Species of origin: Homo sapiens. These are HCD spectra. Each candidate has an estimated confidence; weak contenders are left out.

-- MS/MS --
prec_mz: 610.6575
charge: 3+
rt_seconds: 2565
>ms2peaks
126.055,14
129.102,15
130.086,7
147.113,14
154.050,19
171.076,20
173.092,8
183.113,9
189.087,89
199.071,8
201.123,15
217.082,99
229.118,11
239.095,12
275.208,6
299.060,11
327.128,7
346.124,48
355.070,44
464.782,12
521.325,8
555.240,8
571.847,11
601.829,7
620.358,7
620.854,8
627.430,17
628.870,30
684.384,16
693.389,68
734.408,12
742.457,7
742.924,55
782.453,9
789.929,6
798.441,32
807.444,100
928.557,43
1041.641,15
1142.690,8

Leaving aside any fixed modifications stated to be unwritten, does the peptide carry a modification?
No reportable modification.

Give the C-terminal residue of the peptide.
K = lysine.

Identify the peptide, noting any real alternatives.
#1 SEEVENTISVDRPVKK 99%

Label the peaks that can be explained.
{"147.113": "y1", "275.208": "y2", "627.430": "y5", "742.457": "y6", "928.557": "y8", "464.782": "y8++", "1041.641": "y9", "521.325": "y9++", "1142.690": "y10", "571.847": "y10++", "628.870": "y11++", "693.389": "y12++", "742.924": "y13++", "807.444": "y14++", "217.082": "b2", "346.124": "b3", "129.102": "y1-H2O", "130.086": "y1-NH3", "620.358": "y11-NH3++", "684.384": "y12-H2O++", "734.408": "y13-NH3++", "798.441": "y14-H2O++", "199.071": "b2-H2O", "189.087": "a2", "183.113": "IS-H2O internal", "201.123": "IS internal", "229.118": "EV internal"}

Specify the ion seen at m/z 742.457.
Peak m/z 742.457 -> y6: the last 6 residues (DRPVKK), charge 1+.

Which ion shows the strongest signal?
m/z 807.444 is labelled y14++, which refers to the last 14 residues (EVENTISVDRPVKK), charge 2+.

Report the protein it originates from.
Calpain-3 (CAPN3, P20807), residues 581 to 596.